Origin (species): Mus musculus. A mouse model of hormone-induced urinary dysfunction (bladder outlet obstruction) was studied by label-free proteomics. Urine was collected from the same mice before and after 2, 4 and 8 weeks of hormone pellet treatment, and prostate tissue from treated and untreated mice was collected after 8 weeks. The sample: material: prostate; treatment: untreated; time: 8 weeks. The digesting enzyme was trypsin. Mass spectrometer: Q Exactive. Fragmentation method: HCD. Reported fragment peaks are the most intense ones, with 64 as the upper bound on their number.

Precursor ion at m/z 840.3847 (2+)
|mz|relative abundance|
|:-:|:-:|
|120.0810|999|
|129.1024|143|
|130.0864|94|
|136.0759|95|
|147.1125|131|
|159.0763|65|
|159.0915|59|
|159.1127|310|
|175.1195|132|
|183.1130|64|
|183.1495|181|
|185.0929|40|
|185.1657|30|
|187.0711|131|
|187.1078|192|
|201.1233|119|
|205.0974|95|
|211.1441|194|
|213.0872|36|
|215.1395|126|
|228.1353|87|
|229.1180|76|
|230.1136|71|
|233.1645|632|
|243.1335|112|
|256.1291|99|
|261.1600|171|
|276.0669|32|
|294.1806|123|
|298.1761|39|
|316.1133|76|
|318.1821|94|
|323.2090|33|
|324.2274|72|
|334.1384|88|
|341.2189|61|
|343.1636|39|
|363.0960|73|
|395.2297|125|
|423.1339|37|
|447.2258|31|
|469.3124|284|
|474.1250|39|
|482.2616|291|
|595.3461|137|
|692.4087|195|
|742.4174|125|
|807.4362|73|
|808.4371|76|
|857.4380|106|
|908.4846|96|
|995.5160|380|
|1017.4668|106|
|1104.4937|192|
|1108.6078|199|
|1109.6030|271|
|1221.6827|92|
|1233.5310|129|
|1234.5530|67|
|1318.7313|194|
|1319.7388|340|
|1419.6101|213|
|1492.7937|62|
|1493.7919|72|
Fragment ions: y1 +K = 147.1125 | y2 +F = 294.1806 | y3 +T = 395.2297 | y4 +S = 482.2616 | y5 +L = 595.3461 | y6 +F = 742.4174 | y7 +D = 857.4380 | y8 +C[+57.0215] = 1017.4668 | y9 +S = 1104.4937 | y10 +E = 1233.5310 | y12 +GE = 1419.6101 | b2 +LF = 261.1600 | b3 +G = 318.1821 | b4 +E = 447.2258 | y1-H2O = 129.1024 | y1-NH3 = 130.0864 | a2 = 233.1645 | int(GE-CO) = 159.0763 | int(LS-H2O) = 183.1130 | int(GE) = 187.0711 | int(LS) = 201.1233 | int(FG) = 205.0974 | int(C[+57.0215]D) = 276.0669 | int(GEE) = 316.1133 | int(FGE) = 334.1384 | int(SC[+57.0215]D) = 363.0960 | int(C[+57.0215]DF) = 423.1339 | F immonium = 120.0810
Candidate: LFGEESC[+57.0215]DFLSTFK
Certainty: 0.99
Next best: nothing close
Precursor mass error: -0.0 ppm
Bond coverage: 12 of 13
Protein's organism: Mus musculus
Observed mass: 1678.755 Da
Further peaks fit a co-eluting peptide: SVSSPLLSTDAVSFLR, 2+, precursor 839.96. Ions: y1 = 175.1195 | b2 = 187.1078 | y6 = 692.4087 | y7 = 807.4362 | y8 = 908.4846 | y9 = 995.5160 | y10 = 1108.6078 | y11 = 1221.6827 | y12 = 1318.7313 | y14 = 1492.7937